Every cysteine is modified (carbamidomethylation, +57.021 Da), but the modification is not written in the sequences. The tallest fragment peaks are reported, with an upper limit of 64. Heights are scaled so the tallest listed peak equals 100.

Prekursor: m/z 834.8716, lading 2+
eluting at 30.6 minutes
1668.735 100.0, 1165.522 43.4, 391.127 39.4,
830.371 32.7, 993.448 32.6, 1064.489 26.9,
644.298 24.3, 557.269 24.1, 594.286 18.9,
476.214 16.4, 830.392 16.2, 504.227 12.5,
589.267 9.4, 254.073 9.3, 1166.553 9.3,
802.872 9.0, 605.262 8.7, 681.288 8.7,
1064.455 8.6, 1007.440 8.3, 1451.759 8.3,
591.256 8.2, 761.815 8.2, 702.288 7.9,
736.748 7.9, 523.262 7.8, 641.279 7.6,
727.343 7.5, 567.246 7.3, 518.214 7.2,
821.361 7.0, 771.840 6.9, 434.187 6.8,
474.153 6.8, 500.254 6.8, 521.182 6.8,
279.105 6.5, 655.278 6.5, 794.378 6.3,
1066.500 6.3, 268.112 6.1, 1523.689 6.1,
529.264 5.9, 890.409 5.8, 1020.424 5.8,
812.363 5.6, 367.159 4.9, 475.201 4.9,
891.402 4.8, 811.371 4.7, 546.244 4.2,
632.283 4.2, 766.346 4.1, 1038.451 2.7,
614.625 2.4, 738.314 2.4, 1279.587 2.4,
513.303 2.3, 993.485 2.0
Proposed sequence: M[+15.9949]AGDLTAYWSGSHEK
Chance of being right: 99%
Modifications: oxidation on M1
Calculated monoisotopic mass: 1667.7250 Da
Error: +2.2 ppm
Matched intensity: 55%
Backbone bonds with an ion: 9 of 14
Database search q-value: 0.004
Protein match: Cytochrome c1 (CCNA_00507, A0A0H3C704)
Residues: 186-200
Precursor neutral mass: 1667.729 Da
Peptide ends: one end was not made by the enzyme
Order not fixed by the main ion series: M1-D4, S12-E14
Identified fragments: 391.127 b4; 500.254 y4; 557.269 y5; 605.262 b6; 644.298 y6; 761.815 b14++; 802.872 parent-CH4SO++; 812.363 y7-H2O; 821.361 b8-H2O; 830.371 y7; 993.448 y8; 1007.440 b9-H2O; 1064.489 y9; 1165.522 y10; 1668.735 parent

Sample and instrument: This one is from Caulobacter vibrioides NA1000. Sample details: strain: NA1000; material: whole cells. Proteins were proteolysed with trypsin. The experiment used timsTOF Pro as its mass spectrometer.